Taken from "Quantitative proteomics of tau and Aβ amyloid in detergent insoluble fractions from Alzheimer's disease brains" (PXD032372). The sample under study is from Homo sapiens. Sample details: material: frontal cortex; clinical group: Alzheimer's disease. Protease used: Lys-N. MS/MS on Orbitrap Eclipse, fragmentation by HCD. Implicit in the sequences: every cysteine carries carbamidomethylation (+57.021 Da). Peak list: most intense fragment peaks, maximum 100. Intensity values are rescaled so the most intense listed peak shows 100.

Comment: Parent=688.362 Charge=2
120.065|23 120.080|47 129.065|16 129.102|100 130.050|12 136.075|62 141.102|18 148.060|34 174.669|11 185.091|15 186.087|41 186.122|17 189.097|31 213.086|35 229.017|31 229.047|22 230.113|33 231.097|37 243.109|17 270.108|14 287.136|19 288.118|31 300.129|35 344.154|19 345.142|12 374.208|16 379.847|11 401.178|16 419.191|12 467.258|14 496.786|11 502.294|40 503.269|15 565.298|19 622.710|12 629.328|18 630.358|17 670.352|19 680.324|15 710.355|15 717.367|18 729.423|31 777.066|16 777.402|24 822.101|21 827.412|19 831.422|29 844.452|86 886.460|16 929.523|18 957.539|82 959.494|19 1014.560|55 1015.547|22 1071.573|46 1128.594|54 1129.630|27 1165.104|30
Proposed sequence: KPYIQVDIGGGQT (0.99)
Mods: none
Molecular formula: C61H98N16O20
Calculated monoisotopic mass: 1374.7143 Da
Matched intensity: 49%
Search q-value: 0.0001
Protein: Endoplasmic reticulum chaperone BiP (HSPA5, P11021)
Protein's organism: Homo sapiens
Order not fixed by the main ion series: K1-I4
Ions assigned: [(120.065, "y1"), (419.191, "y5"), (502.294, "b4"), (630.358, "b5"), (729.423, "b6"), (844.452, "b7"), (957.539, "b8"), (1014.560, "b9"), (1071.573, "b10"), (1128.594, "b11"), (230.113, "y2-H2O"), (231.097, "y2-NH3"), (287.136, "y3-H2O"), (288.118, "y3-NH3"), (344.154, "y4-H2O"), (345.142, "y4-NH3"), (401.178, "y5-H2O"), (186.087, "GQ internal"), (243.109, "GGQ internal"), (300.129, "GGGQ internal"), (374.208, "PYI internal"), (136.075, "Imm-Y")]